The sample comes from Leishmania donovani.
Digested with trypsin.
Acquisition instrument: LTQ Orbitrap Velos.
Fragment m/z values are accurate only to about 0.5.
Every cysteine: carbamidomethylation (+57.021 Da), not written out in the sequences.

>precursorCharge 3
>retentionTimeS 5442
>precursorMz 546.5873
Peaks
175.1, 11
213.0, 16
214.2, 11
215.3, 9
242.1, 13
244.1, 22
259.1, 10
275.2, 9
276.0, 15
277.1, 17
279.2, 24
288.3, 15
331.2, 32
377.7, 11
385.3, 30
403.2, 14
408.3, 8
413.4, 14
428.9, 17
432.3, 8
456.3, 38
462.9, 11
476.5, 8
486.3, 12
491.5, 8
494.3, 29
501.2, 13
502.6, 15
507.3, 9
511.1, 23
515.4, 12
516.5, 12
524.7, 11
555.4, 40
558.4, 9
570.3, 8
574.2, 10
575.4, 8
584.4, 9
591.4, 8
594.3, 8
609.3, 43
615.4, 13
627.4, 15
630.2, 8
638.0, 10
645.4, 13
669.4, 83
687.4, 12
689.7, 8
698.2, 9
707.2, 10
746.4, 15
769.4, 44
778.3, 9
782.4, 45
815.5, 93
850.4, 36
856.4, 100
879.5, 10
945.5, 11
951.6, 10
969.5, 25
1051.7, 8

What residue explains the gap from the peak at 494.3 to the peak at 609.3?
The residue matching the gap of 115.0 is aspartate (D), residue mass 115.0.

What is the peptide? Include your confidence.
GGHNGFVLSCDYSPK (confident, 99%)

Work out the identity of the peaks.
[(244.1, "y2"), (331.2, "y3"), (385.3, "y6++"), (428.9, "y7++"), (494.3, "y4"), (515.4, "b10++"), (570.3, "b6"), (609.3, "y5"), (645.4, "b12-H2O++"), (669.4, "b7"), (746.4, "b14++"), (769.4, "y6"), (782.4, "b8"), (856.4, "y7"), (969.5, "y8")]

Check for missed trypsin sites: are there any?
Count: 0.

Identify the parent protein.
WD domain, G-beta repeat family protein (CGC21_24535, A0A3S5H5M7), residues 430 to 444; it is shared, with other genes numbering 2.

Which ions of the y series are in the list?
y2, y3, y4, y5, y6, y7 and y8.

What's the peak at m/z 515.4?
m/z 515.4 is b10++: the first 10 residues (GGHNGFVLSC), charge 2+.